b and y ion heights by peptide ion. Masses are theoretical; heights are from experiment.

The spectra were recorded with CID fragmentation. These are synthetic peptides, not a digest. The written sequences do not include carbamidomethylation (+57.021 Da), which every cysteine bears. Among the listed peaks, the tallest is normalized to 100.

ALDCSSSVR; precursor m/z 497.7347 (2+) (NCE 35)
175.119 | 4 y1; 185.128 | 19 b2; 274.187 | 3 y2; 300.155 | 15 b3;
348.161 | 1 y6(2+); 361.219 | 8 y3; 405.674 | 35 y7(2+); 448.251 | 14 y4;
460.186 | 8 b4; 462.216 | 14 y8(2+); 535.283 | 22 y5; 547.218 | 5 b5;
634.250 | 3 b6; 695.314 | 25 y6; 721.282 | 1 b7; 810.341 | 100 y7;
820.351 | 4 b8

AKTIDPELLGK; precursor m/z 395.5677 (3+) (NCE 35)
147.113 | 3 y1; 159.113 | 1 y3(2+); 200.139 | 3 b2; 204.134 | 7 y2;
215.655 | 4 y4(2+); 265.153 | 33 b5(2+); 313.679 | 5 b6(2+); 317.218 | 22 y3;
328.703 | 100 y6(2+); 378.200 | 40 b7(2+); 386.216 | 11 y7(2+); 414.271 | 2 b4;
430.302 | 38 y4; 434.742 | 13 b8(2+); 442.758 | 2 y8(2+); 491.284 | 3 b9(2+);
493.282 | 3 y9(2+); 519.795 | 3 b10(2+); 529.298 | 37 b5; 557.329 | 2 y10(2+);
559.345 | 5 y5; 626.351 | 2 b6; 656.398 | 25 y6; 755.393 | 10 b7;
868.477 | 3 b8

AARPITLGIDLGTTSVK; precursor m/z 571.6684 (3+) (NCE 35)
246.181 | 2 y2; 299.183 | 2 b3; 333.213 | 11 y3; 353.211 | 5 y7(2+);
362.229 | 5 b7(2+); 390.740 | 7 b8(2+); 410.724 | 4 y8(2+); 434.261 | 7 y4;
447.282 | 35 b9(2+); 467.266 | 3 y9(2+); 495.777 | 7 y10(2+); 504.795 | 42 b10(2+);
509.319 | 3 b5; 535.309 | 14 y5; 552.319 | 14 y11(2+); 561.338 | 100 b11(2+);
589.848 | 18 b12(2+); 592.330 | 60 y6; 602.843 | 1 y12(2+); 610.367 | 4 b6;
640.372 | 15 b13(2+); 659.385 | 1 y13(2+); 690.896 | 17 b14(2+); 705.414 | 11 y7;
707.911 | 2 y14(2+); 723.451 | 9 b7; 734.412 | 10 b15(2+); 780.473 | 13 b8;
783.946 | 17 b16(2+); 785.962 | 3 y15(2+); 820.441 | 23 y8; 821.480 | 9 y16(2+);
893.557 | 3 b9; 933.525 | 2 y9; 990.547 | 3 y10; 1008.584 | 8 b10

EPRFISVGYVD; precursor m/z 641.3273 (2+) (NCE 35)
233.113 | 21 y2; 383.204 | 1 b3; 396.177 | 4 y3; 443.743 | 2 b8(2+);
453.198 | 19 y4; 525.274 | 39 b9(2+); 528.280 | 5 y9(2+); 530.272 | 2 b4;
552.266 | 24 y5; 574.809 | 100 b10(2+); 576.806 | 18 y10(2+); 730.388 | 6 b6;
752.383 | 4 y7; 829.457 | 21 b7; 886.478 | 7 b8; 899.451 | 1 y8;
1049.542 | 36 b9; 1152.605 | 2 y10

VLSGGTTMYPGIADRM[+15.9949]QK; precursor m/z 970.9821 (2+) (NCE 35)
515.282 | 9 b6; 578.308 | 26 y4; 616.330 | 4 b7; 693.335 | 9 y5;
747.371 | 9 b8; 764.372 | 35 y6; 792.879 | 4 y14(2+); 821.390 | 22 y15(2+);
833.900 | 9 b16(2+); 864.906 | 70 y16(2+); 897.929 | 22 b17(2+); 910.434 | 17 b9;
921.448 | 13 y17(2+); 934.477 | 22 y8; 1031.530 | 100 y9; 1177.592 | 9 b12;
1194.594 | 35 y10; 1325.634 | 9 y11; 1363.656 | 13 b14; 1426.682 | 9 y12

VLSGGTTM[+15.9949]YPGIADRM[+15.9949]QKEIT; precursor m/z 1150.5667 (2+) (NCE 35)
921.482 | 41 y7; 926.429 | 12 b9; 943.953 | 6 y16(2+); 969.974 | 18 b18(2+);
972.464 | 12 y17(2+); 1000.974 | 18 y18(2+); 1034.495 | 35 b19(2+); 1036.509 | 18 y8;
1044.490 | 47 y19(2+); 1091.038 | 100 b20(2+); 1101.032 | 12 y20(2+); 1107.546 | 24 y9;
1193.587 | 6 b12; 1374.705 | 65 y12; 1379.651 | 18 b14; 1537.768 | 18 y13

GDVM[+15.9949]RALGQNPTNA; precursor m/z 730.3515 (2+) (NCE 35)
272.124 | 3 b3; 305.146 | 2 y3; 402.198 | 58 y4; 408.705 | 4 b8(2+);
419.159 | 1 b4; 516.241 | 56 y5; 521.275 | 1 y10(2+); 529.756 | 3 b10(2+);
575.261 | 8 b5; 578.282 | 9 b11(2+); 594.793 | 23 y11(2+); 628.806 | 32 b12(2+);
644.300 | 15 y6; 646.298 | 23 b6; 685.828 | 96 b13(2+); 701.321 | 53 y7;
701.841 | 15 y13(2+); 759.382 | 84 b7; 814.405 | 20 y8; 816.403 | 8 b8;
885.442 | 4 y9; 944.462 | 96 b9; 1041.544 | 18 y10; 1058.505 | 100 b10;
1188.579 | 1 y11; 1256.605 | 6 b12

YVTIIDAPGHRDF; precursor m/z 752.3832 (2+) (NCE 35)
263.139 | 8 b2; 281.113 | 1 y2; 364.187 | 17 b3; 400.196 | 15 y7(2+);
437.214 | 12 y3; 457.709 | 6 y8(2+); 477.271 | 12 b4; 514.251 | 14 y9(2+);
534.280 | 2 b10(2+); 570.793 | 13 y10(2+); 574.273 | 12 y4; 590.355 | 11 b5;
612.330 | 18 b11(2+); 621.317 | 63 y11(2+); 631.295 | 11 y5; 669.844 | 93 b12(2+);
670.852 | 35 y12(2+); 705.382 | 26 b6; 728.347 | 100 y6; 776.419 | 7 b7;
799.385 | 95 y7; 873.472 | 1 b8; 914.411 | 77 y8; 930.493 | 4 b9;
1027.496 | 64 y9; 1067.552 | 15 b10; 1140.580 | 10 y10; 1223.653 | 1 b11;
1241.627 | 19 y11

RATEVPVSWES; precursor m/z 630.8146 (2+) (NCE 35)
235.092 | 4 y2; 327.682 | 1 b6(2+); 421.172 | 5 y3; 458.236 | 4 b4;
508.204 | 9 y4; 513.772 | 7 b9(2+); 557.304 | 74 b5; 578.293 | 100 b10(2+);
607.272 | 1 y5; 704.325 | 56 y6; 753.425 | 33 b7; 803.393 | 3 y7;
840.457 | 16 b8; 1026.537 | 24 b9